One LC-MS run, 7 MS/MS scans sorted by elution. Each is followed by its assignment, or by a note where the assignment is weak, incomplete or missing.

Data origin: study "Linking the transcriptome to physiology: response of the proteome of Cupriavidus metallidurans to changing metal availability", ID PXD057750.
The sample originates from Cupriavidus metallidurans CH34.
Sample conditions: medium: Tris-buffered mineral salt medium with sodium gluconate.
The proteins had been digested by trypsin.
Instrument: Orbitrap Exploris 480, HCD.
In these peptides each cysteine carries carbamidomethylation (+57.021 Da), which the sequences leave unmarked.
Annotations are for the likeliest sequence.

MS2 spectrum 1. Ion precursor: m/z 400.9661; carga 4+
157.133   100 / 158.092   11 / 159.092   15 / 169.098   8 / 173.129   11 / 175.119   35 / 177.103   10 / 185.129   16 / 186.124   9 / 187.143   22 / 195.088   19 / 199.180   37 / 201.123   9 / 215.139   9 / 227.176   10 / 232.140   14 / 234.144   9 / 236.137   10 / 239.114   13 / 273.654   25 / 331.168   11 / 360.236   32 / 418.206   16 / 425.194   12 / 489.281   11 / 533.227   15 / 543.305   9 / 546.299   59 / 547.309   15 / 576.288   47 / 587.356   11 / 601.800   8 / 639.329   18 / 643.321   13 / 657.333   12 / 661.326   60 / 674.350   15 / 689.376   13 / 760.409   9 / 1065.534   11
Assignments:
y3: 360.236
y4: 489.281
y5: 546.299
y5^2: 273.654
y6: 661.326
y6^2: 331.168
y10: 1065.534
y11^2: 601.800
b2: 185.129
y4-18^2: 236.137
y6-18: 643.321
a2: 157.133
internal TV-28: 173.129
internal LT-28: 187.143
internal HG: 195.088
internal LL-28: 199.180
internal TV: 201.123
internal LT: 215.139
internal LL: 227.176
internal TH: 239.114
Proposed sequence: ALLTHGFTVDGEGRK
ID confidence: near certain

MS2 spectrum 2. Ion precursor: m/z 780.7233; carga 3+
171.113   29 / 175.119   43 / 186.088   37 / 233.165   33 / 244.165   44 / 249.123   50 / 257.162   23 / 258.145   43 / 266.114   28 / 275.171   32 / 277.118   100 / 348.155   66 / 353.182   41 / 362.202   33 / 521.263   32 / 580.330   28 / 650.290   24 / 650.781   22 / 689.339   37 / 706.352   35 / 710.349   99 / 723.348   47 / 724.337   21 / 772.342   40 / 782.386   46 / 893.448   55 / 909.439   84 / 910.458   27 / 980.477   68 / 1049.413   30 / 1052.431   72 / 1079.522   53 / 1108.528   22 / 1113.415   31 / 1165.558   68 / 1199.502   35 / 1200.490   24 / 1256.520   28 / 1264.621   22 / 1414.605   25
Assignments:
y1: 175.119
y6: 710.349
y8: 909.439
y9: 980.477
y10: 1108.528
y11: 1165.558
y12: 1264.621
b2: 186.088
b7: 706.352
b3-17: 266.114
internal TVG: 258.145
Proposed sequence: QGPPPTQPTATVGQAQAGTTEFR
ID confidence: very likely

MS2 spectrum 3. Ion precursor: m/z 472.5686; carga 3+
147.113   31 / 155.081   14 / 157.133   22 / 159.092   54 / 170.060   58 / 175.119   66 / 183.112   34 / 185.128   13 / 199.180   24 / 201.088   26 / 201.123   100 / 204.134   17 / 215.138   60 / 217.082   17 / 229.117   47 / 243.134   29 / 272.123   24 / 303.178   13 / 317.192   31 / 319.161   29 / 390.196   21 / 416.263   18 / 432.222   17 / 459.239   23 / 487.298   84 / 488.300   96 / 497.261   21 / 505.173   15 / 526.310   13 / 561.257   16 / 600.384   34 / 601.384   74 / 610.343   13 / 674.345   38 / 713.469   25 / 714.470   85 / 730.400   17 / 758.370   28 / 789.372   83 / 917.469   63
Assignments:
y1: 175.119
y4: 526.310
y6: 730.400
a2: 217.082
Proposed sequence: DEQAELGFHLTR
ID confidence: very likely
Looks chimeric with: EVLIALQR [z=2] - b2 229.117, y2 303.178, y3 416.263, y4 487.298, y5 600.384, y6 713.469

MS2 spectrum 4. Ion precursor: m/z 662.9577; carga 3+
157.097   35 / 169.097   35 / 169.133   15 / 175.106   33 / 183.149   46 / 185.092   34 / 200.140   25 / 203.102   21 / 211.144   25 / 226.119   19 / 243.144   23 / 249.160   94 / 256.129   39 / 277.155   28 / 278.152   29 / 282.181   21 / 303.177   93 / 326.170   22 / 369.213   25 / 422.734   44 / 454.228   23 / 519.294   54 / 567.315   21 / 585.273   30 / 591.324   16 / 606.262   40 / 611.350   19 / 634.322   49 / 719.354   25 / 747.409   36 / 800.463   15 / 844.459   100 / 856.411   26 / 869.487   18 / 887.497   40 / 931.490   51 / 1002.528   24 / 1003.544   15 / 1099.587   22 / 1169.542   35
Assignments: no ion series assigned
Proposed sequence: DEGVWDELGLHCSANER
ID confidence: toss-up
Looks chimeric with: YINKPLASPASPLDGALMK [z=3] - b2 277.155, y2 278.152, b4 519.294, y6 634.322, y7 747.409, b7 800.463, y8 844.459, b8 887.497, y9 931.490, y10 1002.528, y11 1099.587

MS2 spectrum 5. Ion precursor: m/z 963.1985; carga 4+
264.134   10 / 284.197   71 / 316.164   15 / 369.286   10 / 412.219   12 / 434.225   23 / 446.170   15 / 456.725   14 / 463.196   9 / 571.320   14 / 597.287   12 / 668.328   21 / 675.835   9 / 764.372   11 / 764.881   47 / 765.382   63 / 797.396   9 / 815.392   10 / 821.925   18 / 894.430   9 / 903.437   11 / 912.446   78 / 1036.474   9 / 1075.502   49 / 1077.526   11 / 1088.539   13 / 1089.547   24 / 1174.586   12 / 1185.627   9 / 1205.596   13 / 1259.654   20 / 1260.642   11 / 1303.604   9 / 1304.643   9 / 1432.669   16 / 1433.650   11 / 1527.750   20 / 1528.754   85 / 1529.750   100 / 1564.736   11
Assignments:
y4: 434.225
y5: 597.287
y6: 668.328
y7: 815.392
y8: 912.446
y8^2: 456.725
y9: 1075.502
y10: 1174.586
y11: 1303.604
y12: 1432.669
b4: 463.196
b13^2: 675.835
y7-18: 797.396
y8-18: 894.430
b4-17: 446.170
a2: 264.134
internal PFA: 316.164
Proposed sequence: QYGNPAQGVHAVQLEQTQSSYMEEVYPFAYSEAK
ID confidence: very likely

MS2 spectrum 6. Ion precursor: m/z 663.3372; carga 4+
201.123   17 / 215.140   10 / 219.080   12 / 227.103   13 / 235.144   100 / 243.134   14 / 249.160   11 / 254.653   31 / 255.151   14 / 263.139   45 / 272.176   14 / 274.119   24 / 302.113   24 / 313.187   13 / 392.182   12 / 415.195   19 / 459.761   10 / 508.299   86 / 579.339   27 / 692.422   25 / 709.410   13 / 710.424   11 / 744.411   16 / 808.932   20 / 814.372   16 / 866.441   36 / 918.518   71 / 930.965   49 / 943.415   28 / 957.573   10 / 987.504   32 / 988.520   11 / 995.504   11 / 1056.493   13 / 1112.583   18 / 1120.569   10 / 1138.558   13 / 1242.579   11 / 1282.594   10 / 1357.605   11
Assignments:
y4: 508.299
y4^2: 254.653
y5: 579.339
y6: 692.422
y8: 918.518
y8^2: 459.761
y13^2: 744.411
y14^2: 808.932
y15^2: 866.441
y16^2: 930.965
y17^2: 987.504
b2: 263.139
b19^2: 1120.569
a2: 235.144
internal LE-28: 215.140
internal PE: 227.103
internal LE: 243.134
internal DW-28: 274.119
internal DW: 302.113
internal YLD: 392.182
Proposed sequence: VYLDWLEDEAQRVDPELAPVHR
ID confidence: near certain

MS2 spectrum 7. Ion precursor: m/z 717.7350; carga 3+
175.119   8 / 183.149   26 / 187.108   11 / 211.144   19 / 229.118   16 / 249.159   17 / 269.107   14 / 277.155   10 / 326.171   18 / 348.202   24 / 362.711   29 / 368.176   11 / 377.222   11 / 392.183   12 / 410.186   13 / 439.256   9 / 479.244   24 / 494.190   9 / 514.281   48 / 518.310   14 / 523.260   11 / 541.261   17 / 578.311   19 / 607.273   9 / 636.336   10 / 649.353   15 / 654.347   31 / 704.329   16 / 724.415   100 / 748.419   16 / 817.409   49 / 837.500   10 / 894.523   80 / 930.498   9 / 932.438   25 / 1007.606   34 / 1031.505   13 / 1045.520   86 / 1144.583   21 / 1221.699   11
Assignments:
y3: 377.222
y4: 514.281
y6: 724.415
y6^2: 362.711
y7: 837.500
y8: 894.523
y9: 1007.606
y11: 1221.699
b2: 211.144
b4: 439.256
b6: 654.347
b7: 817.409
b8: 930.498
b9: 1045.520
b10: 1144.583
b6-18: 636.336
a2: 183.149
internal LD: 229.118
internal YL-28: 249.159
internal HM: 269.107
internal YL: 277.155
internal PLD: 326.171
internal PIH: 348.202
internal HMV: 368.176
internal YLD: 392.183
internal PIHM: 479.244
internal DSQY: 494.190
internal PLDSQ: 541.261
internal PIHMV: 578.311
internal PLDSQY: 704.329
Proposed sequence: LPLDSQYLDVLGLPIHMVK
ID confidence: very likely
Lower-ranked matches: PLLDSQYLDVLGLPIHMVK (long shot)
These differ by one swap of neighbours.